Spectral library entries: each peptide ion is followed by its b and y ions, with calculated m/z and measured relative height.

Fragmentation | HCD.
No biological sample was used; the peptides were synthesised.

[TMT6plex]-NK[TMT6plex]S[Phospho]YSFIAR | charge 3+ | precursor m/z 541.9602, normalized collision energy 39
175.119 <100.0> y1
246.156 <8.0> y2
344.213 <15.0> b1
351.239 <16.0> b2++
359.240 <7.0> y3
506.309 <9.0> y4
593.341 <46.0> y5
633.320 <4.0> b6++
725.381 <5.0> b8++
756.404 <16.0> y6

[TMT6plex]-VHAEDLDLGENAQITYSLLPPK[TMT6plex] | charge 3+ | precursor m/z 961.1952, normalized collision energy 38
237.168 <2.0> y2++
285.694 <6.0> y3++
329.239 <5.0> b1
376.276 <66.0> y1
391.206 <7.0> b5++
447.748 <2.0> b6++
466.298 <7.0> b2
473.328 <35.0> y2
505.261 <39.0> b7++
537.335 <4.0> b3
561.803 <11.0> b8++
570.381 <100.0> y3
590.314 <15.0> b9++
654.835 <17.0> b10++
666.377 <5.0> b4
683.465 <12.0> y4
711.857 <22.0> b11++
747.375 <33.0> b12++
781.404 <11.0> b5
796.549 <1.0> y5
811.405 <10.0> b13++
867.947 <3.0> b14++
883.581 <2.0> y6
894.488 <6.0> b6
1009.515 <17.0> b7
1122.599 <10.0> b8
1179.621 <3.0> b9
1308.663 <5.0> b10
1422.706 <3.0> b11
1493.743 <3.0> b12
1621.802 <1.0> b13

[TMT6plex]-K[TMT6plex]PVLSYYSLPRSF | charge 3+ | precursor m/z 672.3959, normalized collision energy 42
166.086 <20.0> y1
253.118 <10.0> y2
294.218 <94.0> b1++
342.744 <38.0> b2++
392.278 <100.0> b3++
409.219 <6.0> y3
448.820 <59.0> b4++
492.336 <85.0> b5++
506.272 <46.0> y4
573.868 <35.0> b6++
587.428 <44.0> b1
619.356 <11.0> y5
655.400 <17.0> b7++
684.481 <2.0> b2
698.916 <9.0> b8++
706.388 <27.0> y6
783.549 <6.0> b3
869.452 <19.0> y7
896.633 <4.0> b4
983.665 <6.0> b5
1032.515 <10.0> y8
1119.547 <21.0> y9
1146.729 <2.0> b6
1232.631 <10.0> y10
1331.699 <3.0> y11
1428.752 <16.0> y12

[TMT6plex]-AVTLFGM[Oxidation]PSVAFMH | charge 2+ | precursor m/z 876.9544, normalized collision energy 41
156.077 <100.0> y1
287.117 <25.0> y2
301.207 <25.0> b1
400.276 <24.0> b2
434.186 <7.0> y3
501.323 <40.0> b3
505.223 <6.0> y4
614.407 <47.0> b4
761.476 <25.0> b5
788.376 <1.0> y7
818.497 <61.0> b6
965.533 <15.0> b7

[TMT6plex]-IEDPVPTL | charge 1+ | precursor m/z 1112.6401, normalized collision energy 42
233.150 <9.0> y2
330.202 <9.0> y3
343.254 <49.0> b1
472.297 <43.0> b2
587.324 <100.0> b3
684.377 <16.0> b4
783.445 <2.0> b5

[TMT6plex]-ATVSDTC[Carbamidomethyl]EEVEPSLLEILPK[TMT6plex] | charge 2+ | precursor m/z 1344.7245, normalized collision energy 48
301.207 <53.0> b1
376.276 <35.0> y1
402.255 <60.0> b2
473.328 <100.0> y2
501.323 <35.0> b3
586.413 <7.0> y3
588.355 <16.0> b4
703.382 <61.0> b5
804.430 <18.0> b6
964.461 <12.0> b7
1093.503 <15.0> b8
1222.546 <20.0> b9
1321.614 <3.0> b10
1450.657 <2.0> b11

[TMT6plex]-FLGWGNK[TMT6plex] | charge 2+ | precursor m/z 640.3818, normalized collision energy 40
376.276 <27.0> y1
377.239 <92.0> b1
490.323 <55.0> b2
547.344 <100.0> b3
733.423 <39.0> b4
790.445 <67.0> b5
903.525 <37.0> y6

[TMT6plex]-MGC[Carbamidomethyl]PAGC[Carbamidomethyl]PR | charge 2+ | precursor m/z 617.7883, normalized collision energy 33
175.119 <13.7> y1
272.172 <39.7> y2
361.211 <32.9> b1
418.232 <16.4> b2
578.263 <100.0> b3
657.314 <74.0> y6
746.353 <42.5> b5
803.374 <71.2> b6
817.344 <13.7> y7
874.366 <80.8> y8
963.405 <80.8> b7

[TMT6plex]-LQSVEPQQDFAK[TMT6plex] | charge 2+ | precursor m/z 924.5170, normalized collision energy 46
343.254 <99.0> b1
376.276 <48.0> y1
447.313 <28.0> y2
471.313 <100.0> b2
558.345 <97.0> b3
594.381 <35.0> y3
657.413 <30.0> b4
709.408 <9.0> y4
786.456 <25.0> b5
837.467 <6.0> y5
883.509 <1.0> b6
965.525 <1.0> y6
1062.578 <7.0> y7

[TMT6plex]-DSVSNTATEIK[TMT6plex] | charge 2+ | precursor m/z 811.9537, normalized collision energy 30
345.197 <83.0> b1
376.276 <100.0> y1
432.229 <35.0> b2
489.360 <59.0> y2
503.293 <15.0> y7++
531.298 <55.0> b3
618.330 <15.0> b4
719.450 <31.0> y4
732.373 <20.0> b5
790.487 <41.0> y5
833.420 <24.0> b6
891.535 <22.0> y6
904.457 <23.0> b7
1005.578 <23.0> y7
1092.610 <37.0> y8
1134.548 <41.0> b9
1191.678 <9.0> y9
1247.632 <24.0> b10
1278.710 <34.0> y10

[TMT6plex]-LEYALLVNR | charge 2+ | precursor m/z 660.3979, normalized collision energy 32
175.119 <41.0> y1
289.162 <7.0> y2
343.254 <32.0> b1
388.230 <7.0> y3
472.297 <39.0> b2
501.314 <9.0> y4
614.398 <9.0> y5
635.360 <17.0> b3
685.436 <17.0> y6
706.397 <53.0> b4
819.481 <100.0> b5
848.499 <52.0> y7
932.565 <89.0> b6
977.541 <73.0> y8
1031.634 <33.0> b7
1145.677 <27.0> b8